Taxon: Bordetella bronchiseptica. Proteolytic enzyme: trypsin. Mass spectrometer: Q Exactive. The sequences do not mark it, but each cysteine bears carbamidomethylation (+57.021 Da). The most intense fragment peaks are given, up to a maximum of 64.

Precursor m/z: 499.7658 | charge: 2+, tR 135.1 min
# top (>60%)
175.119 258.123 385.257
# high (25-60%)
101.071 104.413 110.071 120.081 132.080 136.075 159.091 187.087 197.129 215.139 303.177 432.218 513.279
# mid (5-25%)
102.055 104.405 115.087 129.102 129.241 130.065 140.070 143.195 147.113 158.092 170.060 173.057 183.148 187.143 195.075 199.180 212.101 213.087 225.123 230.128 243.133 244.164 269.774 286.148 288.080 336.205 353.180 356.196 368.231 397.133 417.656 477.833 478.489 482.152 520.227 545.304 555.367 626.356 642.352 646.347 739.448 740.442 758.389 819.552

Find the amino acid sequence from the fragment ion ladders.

A neutral mass of 997.517 Da follows from the precursor at m/z 499.7658 with charge 2+.

y series, C-terminal end first, starting from the mass of water plus a proton (19.018):
y1 175.119: +156.101 = R
y2 303.177: +128.058 = Q
y3 432.218: +129.041 = E
y4 545.304: +113.086 = L/I
y5 646.347: +101.043 = T
Mass difference, last y ion to MH+: 352.18 = a gap that this step does not resolve

b ions: N-terminus first, starting mass one proton (1.007):
b(n) 225.123: +224.116 = a gap that this step does not resolve
b(n) 353.180: +128.057 = Q

So far the sequence reads {224.116}QTLEQR, with masses in place of the unread parts. L = Leu or Ile.

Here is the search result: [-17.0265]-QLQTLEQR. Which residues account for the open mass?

- [-17.0265]-QL: calculated 224.116, observed 224.116
The whole peptide comes to 997.519 Da, against 997.517 measured.

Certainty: confident, 99%
Annotated peaks: 175.119 is y1, 303.177 is y2, 432.218 is y3, 545.304 is y4, 646.347 is y5, 225.123 is b2, 353.180 is b3, 158.092 is y1-NH3, 286.148 is y2-NH3, 197.129 is a2, 101.071 is imm(Q), 102.055 is imm(E)